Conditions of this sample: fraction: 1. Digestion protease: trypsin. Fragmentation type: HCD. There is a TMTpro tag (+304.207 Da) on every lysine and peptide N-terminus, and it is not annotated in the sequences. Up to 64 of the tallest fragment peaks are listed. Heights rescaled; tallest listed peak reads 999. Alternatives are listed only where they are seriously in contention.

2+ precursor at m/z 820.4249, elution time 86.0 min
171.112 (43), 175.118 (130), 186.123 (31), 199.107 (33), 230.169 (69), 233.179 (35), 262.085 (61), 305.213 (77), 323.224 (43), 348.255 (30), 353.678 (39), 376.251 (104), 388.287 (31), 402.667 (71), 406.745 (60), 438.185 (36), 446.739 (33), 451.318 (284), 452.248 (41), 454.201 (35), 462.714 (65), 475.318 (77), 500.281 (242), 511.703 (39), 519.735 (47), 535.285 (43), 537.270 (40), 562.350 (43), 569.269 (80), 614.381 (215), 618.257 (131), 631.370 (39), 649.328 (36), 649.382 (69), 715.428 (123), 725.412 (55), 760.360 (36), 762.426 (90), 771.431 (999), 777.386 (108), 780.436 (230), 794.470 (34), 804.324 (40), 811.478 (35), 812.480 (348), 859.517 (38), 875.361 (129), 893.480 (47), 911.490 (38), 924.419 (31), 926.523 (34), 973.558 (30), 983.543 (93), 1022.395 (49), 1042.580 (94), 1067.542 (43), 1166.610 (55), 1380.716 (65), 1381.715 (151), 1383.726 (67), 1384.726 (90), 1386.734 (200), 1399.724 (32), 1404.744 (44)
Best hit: AVSSPLNS(+79.97)PLDR
Confidence: confident
Molecular formula: C61[13C]7H116N17[15N]2O25P
Theoretical neutral mass: 1638.8303 Da
Share of listed intensity explained: 36%
Specificity: one end was not made by the enzyme
Interpreted peaks: [(175.118, "y(1)"), (500.281, "y(4)"), (376.251, "b(1)"), (475.318, "b(2)"), (562.350, "b(3)"), (649.382, "b(4)"), (859.517, "b(6)"), (973.558, "b(7)"), (893.480, "y(8)-H3PO4"), (1067.542, "y(10)-H3PO4"), (1166.610, "y(11)-H3PO4"), (631.370, "b(4)-H2O"), (1042.580, "b(8)-H3PO4"), (348.255, "a(1)"), (771.431, "parent-H3PO4++"), (305.213, "tag ion")]